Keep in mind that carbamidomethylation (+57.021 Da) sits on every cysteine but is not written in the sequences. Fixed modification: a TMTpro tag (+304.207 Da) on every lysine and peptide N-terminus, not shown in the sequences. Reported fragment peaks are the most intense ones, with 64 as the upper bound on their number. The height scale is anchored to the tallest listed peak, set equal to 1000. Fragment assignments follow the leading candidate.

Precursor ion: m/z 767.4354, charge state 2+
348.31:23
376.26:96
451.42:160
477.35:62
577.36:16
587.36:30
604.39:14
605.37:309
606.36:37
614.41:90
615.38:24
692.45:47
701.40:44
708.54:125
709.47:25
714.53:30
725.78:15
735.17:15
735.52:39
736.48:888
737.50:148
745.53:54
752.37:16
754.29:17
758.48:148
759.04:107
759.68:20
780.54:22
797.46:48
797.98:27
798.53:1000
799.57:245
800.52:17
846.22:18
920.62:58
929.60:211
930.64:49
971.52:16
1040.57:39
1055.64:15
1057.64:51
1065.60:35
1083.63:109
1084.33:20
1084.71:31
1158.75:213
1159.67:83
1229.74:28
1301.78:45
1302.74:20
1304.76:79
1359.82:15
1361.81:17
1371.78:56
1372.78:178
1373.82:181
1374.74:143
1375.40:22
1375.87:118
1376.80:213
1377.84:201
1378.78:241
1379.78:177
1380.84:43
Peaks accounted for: [(348.31, "a1"), (376.26, "b1"), (451.42, "y1"), (477.35, "b2"), (587.36, "b3-H2O"), (605.37, "b3"), (606.36, "b3 M+1"), (614.41, "y2"), (615.38, "y2 M+1"), (701.40, "y3"), (736.48, "b4"), (737.50, "b4 M+1"), (758.48, "prec-H2O²⁺"), (780.54, "y4-H2O"), (798.53, "y4"), (799.57, "y4 M+1"), (920.62, "b6"), (929.60, "y5"), (930.64, "y5 M+1"), (1040.57, "y6-NH3"), (1057.64, "y6"), (1065.60, "b7-H2O"), (1083.63, "b7"), (1158.75, "y7"), (1159.67, "y7 M+1")]
First choice: ATQMPSYK (very strong)
Molecular formula: C56[13C]14H114N12[15N]4O19S
Monoisotopic mass: 1532.8518 Da
Precursor error: +2.9 ppm
Share of listed intensity explained: 62%
Bonds covered: 7 of 7
Precursor neutral mass: 1532.856 Da

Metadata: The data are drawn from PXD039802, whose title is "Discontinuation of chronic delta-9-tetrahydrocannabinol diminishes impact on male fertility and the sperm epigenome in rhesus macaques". Species sampled: Macaca mulatta. Sample conditions: run type: fraction series; material: seminal fluid; mixed conditions: pre-THC, moderate THC, heavy THC and post-discontinuation samples plus pooled reference. Enzyme: trypsin. The measurements were made on Orbitrap Fusion. The fragment scans are low resolution (about ±0.5 m/z).